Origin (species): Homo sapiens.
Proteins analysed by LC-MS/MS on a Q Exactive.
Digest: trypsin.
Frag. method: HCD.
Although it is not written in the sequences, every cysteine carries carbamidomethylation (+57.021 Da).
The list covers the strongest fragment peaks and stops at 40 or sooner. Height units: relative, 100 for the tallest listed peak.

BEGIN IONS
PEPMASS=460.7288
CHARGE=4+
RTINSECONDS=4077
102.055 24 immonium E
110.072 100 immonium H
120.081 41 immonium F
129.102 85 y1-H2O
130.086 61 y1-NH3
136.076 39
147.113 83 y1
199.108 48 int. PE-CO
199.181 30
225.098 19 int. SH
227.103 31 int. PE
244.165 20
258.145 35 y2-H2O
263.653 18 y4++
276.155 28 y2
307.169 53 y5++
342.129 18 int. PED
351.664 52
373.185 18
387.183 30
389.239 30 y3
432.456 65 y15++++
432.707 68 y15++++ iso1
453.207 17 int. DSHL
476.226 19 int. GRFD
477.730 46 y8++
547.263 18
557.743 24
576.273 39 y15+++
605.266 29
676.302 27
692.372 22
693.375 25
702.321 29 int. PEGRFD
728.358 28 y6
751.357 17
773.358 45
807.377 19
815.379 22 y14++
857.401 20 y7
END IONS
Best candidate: LPEGRFDAPEDSHLEK, very high
Modified residues: none | Precursor error: +3.4 ppm | From protein: Succinate dehydrogenase assembly factor 4, mitochondrial (SDHAF4, Q5VUM1) | Location: 53-68 | Taxon: Homo sapiens | Neutral mass: 1838.886 Da | Order not fixed by the main ion series: E3-A8